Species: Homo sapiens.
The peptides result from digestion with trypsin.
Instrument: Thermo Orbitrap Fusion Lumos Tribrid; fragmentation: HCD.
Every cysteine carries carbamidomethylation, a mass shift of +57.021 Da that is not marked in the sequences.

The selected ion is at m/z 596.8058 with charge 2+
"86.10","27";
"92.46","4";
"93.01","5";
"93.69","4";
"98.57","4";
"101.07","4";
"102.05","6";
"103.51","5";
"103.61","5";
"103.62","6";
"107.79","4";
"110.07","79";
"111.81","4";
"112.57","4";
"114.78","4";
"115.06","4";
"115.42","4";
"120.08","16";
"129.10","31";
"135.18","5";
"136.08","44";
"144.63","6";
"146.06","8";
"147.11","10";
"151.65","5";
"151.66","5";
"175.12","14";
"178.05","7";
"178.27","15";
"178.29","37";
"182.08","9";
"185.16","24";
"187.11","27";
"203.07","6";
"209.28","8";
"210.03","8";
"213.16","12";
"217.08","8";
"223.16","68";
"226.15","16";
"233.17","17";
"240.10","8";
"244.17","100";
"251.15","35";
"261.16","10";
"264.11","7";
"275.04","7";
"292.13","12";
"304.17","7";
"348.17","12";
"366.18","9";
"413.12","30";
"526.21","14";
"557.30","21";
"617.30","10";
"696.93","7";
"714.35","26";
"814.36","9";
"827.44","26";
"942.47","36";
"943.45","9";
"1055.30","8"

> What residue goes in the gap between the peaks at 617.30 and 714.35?
The peaks are 97.05 apart, matching proline (P) with residue mass 97.05.

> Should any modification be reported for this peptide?
Nope.

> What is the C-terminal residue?
R, that is, arginine.

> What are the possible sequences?
HIDLPNEQAR, 99%

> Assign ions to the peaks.
110.07 (Imm-H), 223.16 (a(2)), 942.47 (y(8)), 251.15 (b(2)), 86.10 (Imm-L/I), 827.44 (y(7)), 714.35 (y(6)), 175.12 (y(1)), 348.17 (b(3)-H2O), 617.30 (y(5)), 366.18 (b(3)), 102.05 (Imm-E), 101.07 (Imm-Q)

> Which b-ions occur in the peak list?
b2 and b3.

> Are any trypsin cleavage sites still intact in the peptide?
Count: 0.